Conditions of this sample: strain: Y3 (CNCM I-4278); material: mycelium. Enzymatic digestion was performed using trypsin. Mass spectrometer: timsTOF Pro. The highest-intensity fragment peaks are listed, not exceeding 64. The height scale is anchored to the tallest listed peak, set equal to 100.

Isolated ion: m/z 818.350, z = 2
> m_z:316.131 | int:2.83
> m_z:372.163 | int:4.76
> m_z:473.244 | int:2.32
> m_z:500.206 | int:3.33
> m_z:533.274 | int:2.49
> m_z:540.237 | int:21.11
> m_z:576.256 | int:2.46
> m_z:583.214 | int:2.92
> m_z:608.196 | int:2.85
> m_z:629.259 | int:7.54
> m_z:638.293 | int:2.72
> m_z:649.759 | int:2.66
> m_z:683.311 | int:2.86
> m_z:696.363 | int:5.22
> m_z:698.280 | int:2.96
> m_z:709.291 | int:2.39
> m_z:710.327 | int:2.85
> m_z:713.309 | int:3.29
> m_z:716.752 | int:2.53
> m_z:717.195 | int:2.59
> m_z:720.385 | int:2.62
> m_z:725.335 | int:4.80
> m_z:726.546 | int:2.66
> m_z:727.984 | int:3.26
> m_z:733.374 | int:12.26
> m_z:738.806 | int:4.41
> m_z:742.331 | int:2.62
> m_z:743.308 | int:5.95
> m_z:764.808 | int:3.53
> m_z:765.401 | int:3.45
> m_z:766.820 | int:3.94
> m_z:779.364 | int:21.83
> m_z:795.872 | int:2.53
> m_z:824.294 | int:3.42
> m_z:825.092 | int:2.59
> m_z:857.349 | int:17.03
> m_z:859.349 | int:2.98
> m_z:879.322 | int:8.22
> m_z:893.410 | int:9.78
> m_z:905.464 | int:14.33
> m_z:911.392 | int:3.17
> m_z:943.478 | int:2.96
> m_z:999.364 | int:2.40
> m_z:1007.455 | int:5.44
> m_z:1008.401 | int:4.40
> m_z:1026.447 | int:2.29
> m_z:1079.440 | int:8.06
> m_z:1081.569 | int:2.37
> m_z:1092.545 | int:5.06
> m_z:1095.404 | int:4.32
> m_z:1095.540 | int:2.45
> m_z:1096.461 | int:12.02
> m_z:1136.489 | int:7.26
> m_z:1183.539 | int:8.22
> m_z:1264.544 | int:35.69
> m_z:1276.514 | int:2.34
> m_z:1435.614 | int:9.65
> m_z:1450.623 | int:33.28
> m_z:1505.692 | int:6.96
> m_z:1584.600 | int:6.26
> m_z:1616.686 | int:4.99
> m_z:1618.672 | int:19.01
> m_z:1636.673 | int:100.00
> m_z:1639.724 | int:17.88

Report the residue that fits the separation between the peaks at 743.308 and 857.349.
Between the peaks lies a gap of 114.041, matching asparagine (N), for which the residue mass is 114.043.

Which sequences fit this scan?
NAWGAENNPAASDYR, high, 99%

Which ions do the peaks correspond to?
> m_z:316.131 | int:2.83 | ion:unknown
> m_z:372.163 | int:4.76 | ion:b3
> m_z:473.244 | int:2.32 | ion:unknown
> m_z:500.206 | int:3.33 | ion:unknown
> m_z:533.274 | int:2.49 | ion:unknown
> m_z:540.237 | int:21.11 | ion:y4
> m_z:576.256 | int:2.46 | ion:unknown
> m_z:583.214 | int:2.92 | ion:unknown
> m_z:608.196 | int:2.85 | ion:unknown
> m_z:629.259 | int:7.54 | ion:b6
> m_z:638.293 | int:2.72 | ion:unknown
> m_z:649.759 | int:2.66 | ion:unknown
> m_z:683.311 | int:2.86 | ion:unknown
> m_z:696.363 | int:5.22 | ion:unknown
> m_z:698.280 | int:2.96 | ion:unknown
> m_z:709.291 | int:2.39 | ion:unknown
> m_z:710.327 | int:2.85 | ion:unknown
> m_z:713.309 | int:3.29 | ion:unknown
> m_z:716.752 | int:2.53 | ion:unknown
> m_z:717.195 | int:2.59 | ion:unknown
> m_z:720.385 | int:2.62 | ion:unknown
> m_z:725.335 | int:4.80 | ion:unknown
> m_z:726.546 | int:2.66 | ion:unknown
> m_z:727.984 | int:3.26 | ion:unknown
> m_z:733.374 | int:12.26 | ion:unknown
> m_z:738.806 | int:4.41 | ion:unknown
> m_z:742.331 | int:2.62 | ion:unknown
> m_z:743.308 | int:5.95 | ion:b7
> m_z:764.808 | int:3.53 | ion:unknown
> m_z:765.401 | int:3.45 | ion:unknown
> m_z:766.820 | int:3.94 | ion:unknown
> m_z:779.364 | int:21.83 | ion:y7
> m_z:795.872 | int:2.53 | ion:unknown
> m_z:824.294 | int:3.42 | ion:unknown
> m_z:825.092 | int:2.59 | ion:unknown
> m_z:857.349 | int:17.03 | ion:b8
> m_z:859.349 | int:2.98 | ion:unknown
> m_z:879.322 | int:8.22 | ion:unknown
> m_z:893.410 | int:9.78 | ion:y8
> m_z:905.464 | int:14.33 | ion:unknown
> m_z:911.392 | int:3.17 | ion:unknown
> m_z:943.478 | int:2.96 | ion:unknown
> m_z:999.364 | int:2.40 | ion:unknown
> m_z:1007.455 | int:5.44 | ion:y9
> m_z:1008.401 | int:4.40 | ion:b10-NH3
> m_z:1026.447 | int:2.29 | ion:unknown
> m_z:1079.440 | int:8.06 | ion:b11-NH3
> m_z:1081.569 | int:2.37 | ion:unknown
> m_z:1092.545 | int:5.06 | ion:unknown
> m_z:1095.404 | int:4.32 | ion:unknown
> m_z:1095.540 | int:2.45 | ion:unknown
> m_z:1096.461 | int:12.02 | ion:b11
> m_z:1136.489 | int:7.26 | ion:y10
> m_z:1183.539 | int:8.22 | ion:unknown
> m_z:1264.544 | int:35.69 | ion:y12
> m_z:1276.514 | int:2.34 | ion:unknown
> m_z:1435.614 | int:9.65 | ion:unknown
> m_z:1450.623 | int:33.28 | ion:y13
> m_z:1505.692 | int:6.96 | ion:unknown
> m_z:1584.600 | int:6.26 | ion:unknown
> m_z:1616.686 | int:4.99 | ion:unknown
> m_z:1618.672 | int:19.01 | ion:unknown
> m_z:1636.673 | int:100.00 | ion:unknown
> m_z:1639.724 | int:17.88 | ion:unknown

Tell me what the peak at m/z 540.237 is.
m/z 540.237 = y4; the last 4 residues (SDYR), charge 1+.

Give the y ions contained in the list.
y4, y7, y8, y9, y10, y12 and y13.

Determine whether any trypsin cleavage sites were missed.
Count: 0.